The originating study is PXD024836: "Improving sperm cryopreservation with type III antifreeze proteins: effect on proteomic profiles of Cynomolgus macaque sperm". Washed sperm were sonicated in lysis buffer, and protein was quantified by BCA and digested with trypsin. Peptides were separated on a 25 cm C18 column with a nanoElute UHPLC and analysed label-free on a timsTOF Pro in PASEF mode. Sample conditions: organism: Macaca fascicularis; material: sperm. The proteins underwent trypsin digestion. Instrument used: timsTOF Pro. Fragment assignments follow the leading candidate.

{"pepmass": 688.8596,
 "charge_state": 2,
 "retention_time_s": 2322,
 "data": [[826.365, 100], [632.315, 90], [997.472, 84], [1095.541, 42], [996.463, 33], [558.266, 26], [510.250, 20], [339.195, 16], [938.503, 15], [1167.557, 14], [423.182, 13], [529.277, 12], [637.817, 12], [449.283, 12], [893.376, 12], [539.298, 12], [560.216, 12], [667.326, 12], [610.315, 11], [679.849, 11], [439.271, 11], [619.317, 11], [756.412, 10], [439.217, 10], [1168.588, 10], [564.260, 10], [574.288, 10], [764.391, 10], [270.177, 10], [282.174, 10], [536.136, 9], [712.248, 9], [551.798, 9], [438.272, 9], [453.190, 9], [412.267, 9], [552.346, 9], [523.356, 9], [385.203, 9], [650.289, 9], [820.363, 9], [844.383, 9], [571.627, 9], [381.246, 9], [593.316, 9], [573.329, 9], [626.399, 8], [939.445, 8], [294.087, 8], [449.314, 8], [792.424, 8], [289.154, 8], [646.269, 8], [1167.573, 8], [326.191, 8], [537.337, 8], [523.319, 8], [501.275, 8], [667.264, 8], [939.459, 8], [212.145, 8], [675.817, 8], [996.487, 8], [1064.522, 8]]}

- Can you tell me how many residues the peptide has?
  It contains 13 residues.

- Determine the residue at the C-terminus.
  That is lysine (K).

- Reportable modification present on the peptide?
  Yes, the following: carbamidomethylation on C8.

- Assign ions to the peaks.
  y(3) +YEK	439.217
y(4) +A	510.250
y(7) +GC[Carbamidomethyl]V	826.365
y(8) +I	939.459
y(9) +G	996.487
y(10) +V	1095.541
y(12)^2 +PA	632.315
b(3) +LPA	282.174
b(4) +V	381.246
b(5) +G	438.272
b(10)	938.503
p-H2O^2	679.849
int VGI	270.177

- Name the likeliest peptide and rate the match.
  LPAVGIGC[Carbamidomethyl]VAYEK
Match confidence: confident, 99%
Close rivals: none

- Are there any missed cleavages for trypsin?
  Zero.

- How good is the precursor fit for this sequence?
  With a calculated m/z of 688.8658, the error comes to -8.9 ppm.